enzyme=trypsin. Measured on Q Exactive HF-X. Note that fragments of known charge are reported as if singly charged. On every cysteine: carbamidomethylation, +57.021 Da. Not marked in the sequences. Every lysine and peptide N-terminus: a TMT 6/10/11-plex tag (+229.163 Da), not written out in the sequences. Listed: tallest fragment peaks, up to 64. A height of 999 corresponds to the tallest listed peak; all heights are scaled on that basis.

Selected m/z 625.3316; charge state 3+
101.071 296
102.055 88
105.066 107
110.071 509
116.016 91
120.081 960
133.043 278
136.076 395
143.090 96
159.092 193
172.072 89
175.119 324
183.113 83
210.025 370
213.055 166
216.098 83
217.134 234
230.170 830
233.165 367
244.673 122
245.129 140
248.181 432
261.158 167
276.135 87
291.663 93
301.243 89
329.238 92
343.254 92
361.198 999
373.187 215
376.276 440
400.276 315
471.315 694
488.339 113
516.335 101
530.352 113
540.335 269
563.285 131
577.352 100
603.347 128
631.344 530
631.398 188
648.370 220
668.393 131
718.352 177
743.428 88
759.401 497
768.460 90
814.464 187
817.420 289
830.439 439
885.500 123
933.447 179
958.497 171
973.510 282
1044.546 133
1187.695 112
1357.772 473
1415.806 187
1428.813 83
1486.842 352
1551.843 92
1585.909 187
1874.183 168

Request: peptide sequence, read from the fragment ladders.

Precursor at m/z 625.3316 and 3+, hence neutral mass 1872.973 Da.

y series (read from the C-terminus; start 19.018, water plus a proton):
y1 175.119: +156.101 = R
y2 361.198: +186.079 = W
y? 718.352: +357.154 = a stretch of undetermined residues
y? 817.420: +99.068 = V
y? 973.510: +156.090 = a gap consistent with R, or G + V
y? 1044.546: +71.036 = A
From: last y ion; to: whole peptide (MH+); difference: 829.43 = a stretch of undetermined residues

Take a proton (1.007) as the start and read the b series from the N-terminus:
b1 329.238: +328.231 = V with the terminal +229.16
b2 400.276: +71.038 = A
b3 471.315: +71.039 = A
b4 631.344: +160.029 = C(+57.02)
b5 759.401: +128.057 = Q
b6 830.439: +71.038 = A
b? 958.497: +128.058 = a gap consistent with Q, or A + G

b 958.497 plus y 973.510 differs from the neutral mass plus two protons by 57.02 = G
b 958.497 plus y 817.420 differs from the neutral mass plus two protons by 99.07 = V

That gives VAACQAAGVV<gap 357.154>WR; these steps do not settle the rest.

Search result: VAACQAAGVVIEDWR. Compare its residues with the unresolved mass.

Gap 357.154 -> IED (357.154)
Its calculated mass is 1872.972 Da, and the precursor gives 1872.973.

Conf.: 99%
Matched peaks: [(101.071, "imm. Q"), (102.055, "imm. E"), (133.043, "imm. C(cam)"), (159.092, "imm. W"), (175.119, "y1"), (230.170, "tag ion"), (301.243, "a1"), (329.238, "b1"), (361.198, "y2"), (400.276, "b2"), (471.315, "b3"), (603.347, "a4"), (631.344, "b4"), (718.352, "y5"), (759.401, "b5"), (817.420, "y6"), (830.439, "b6"), (958.497, "b8"), (973.510, "y8"), (1044.546, "y9")]